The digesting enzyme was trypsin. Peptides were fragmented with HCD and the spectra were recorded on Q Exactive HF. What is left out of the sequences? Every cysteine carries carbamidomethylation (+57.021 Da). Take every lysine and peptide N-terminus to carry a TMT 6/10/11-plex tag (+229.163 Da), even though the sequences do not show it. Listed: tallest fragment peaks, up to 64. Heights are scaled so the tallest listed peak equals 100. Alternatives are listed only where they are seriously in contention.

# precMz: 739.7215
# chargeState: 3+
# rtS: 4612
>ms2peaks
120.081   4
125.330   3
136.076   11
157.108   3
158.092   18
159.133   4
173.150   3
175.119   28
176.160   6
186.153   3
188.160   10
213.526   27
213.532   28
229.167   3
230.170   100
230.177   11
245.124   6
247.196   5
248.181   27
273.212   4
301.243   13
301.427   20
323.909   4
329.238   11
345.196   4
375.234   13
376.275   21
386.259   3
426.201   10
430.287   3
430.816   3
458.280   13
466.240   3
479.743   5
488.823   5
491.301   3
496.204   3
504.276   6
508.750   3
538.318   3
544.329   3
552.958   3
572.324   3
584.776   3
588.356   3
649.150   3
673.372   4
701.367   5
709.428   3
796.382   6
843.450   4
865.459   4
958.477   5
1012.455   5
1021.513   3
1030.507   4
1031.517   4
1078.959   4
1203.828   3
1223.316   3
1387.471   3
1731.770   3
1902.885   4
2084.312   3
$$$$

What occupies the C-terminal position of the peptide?
Residue: arginine (R).

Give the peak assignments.
175.119 -> y1, 375.234 -> y3, 504.276 -> y4, 796.382 -> y6, 1012.455 -> y8, 329.238 -> b1, 458.280 -> b2, 572.324 -> b3, 701.367 -> b4, 157.108 -> y1-H2O, 158.092 -> y1-NH3, 245.124 -> y2-NH3, 301.243 -> a1, 430.287 -> a2, 544.329 -> a3, 673.372 -> a4, 120.081 -> imm(F), 136.076 -> imm(Y), 230.170 -> cleaved tag

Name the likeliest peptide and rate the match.
VENEFKSEYEELSR
Probability correct: 99%
Lower-ranked matches: nothing close

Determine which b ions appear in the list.
b1, b2, b3 and b4.